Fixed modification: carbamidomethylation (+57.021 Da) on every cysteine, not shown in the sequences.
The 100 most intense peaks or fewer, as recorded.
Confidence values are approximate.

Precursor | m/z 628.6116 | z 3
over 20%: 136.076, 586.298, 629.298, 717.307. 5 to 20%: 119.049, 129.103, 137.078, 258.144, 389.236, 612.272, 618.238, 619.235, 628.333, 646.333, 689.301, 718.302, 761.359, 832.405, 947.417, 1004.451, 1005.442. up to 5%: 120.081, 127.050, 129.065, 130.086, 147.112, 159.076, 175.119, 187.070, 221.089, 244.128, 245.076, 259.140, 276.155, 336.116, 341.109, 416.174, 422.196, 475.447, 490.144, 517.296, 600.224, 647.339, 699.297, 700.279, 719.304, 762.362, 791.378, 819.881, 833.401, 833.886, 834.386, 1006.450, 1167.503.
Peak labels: 147.112 (y1+), 276.155 (y2+), 389.236 (y3+), 517.296 (y4+), 646.333 (y5+), 761.359 (y6+), 832.405 (y7+), 947.417 (y8+), 1004.451 (y9+), 1167.503 (y10+), 244.128 (b2+), 416.174 (b4+), 618.238 (b6+), 717.307 (b7+), 129.103 (y1-H2O+), 130.086 (y1-NH3+), 258.144 (y2-H2O+), 600.224 (b6-H2O+), 699.297 (b7-H2O+), 700.279 (b7-NH3+), 689.301 (a7+), 159.076 (internal-DA-CO), 187.070 (internal-DA), 221.089 (internal-YG), 245.076 (internal-DE), 336.116 (internal-YGD), 136.076 (immonium Y), 137.078 (immonium Y 13C), 647.339 (y5+ 13C), 762.362 (y6+ 13C), 833.401 (y7+ 13C)
Interpretation: KDGDSDVYGDADEQLEK (secure)
Mods: none
Precursor error: +3.2 ppm
Cleavages seen: 13 of 16
Neutral mass: 1882.813 Da
Residues whose order the peaks leave open: K1-D2, G3-D4, S5-D6

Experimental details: The sample was digested using trypsin. Acquisition instrument: Q Exactive.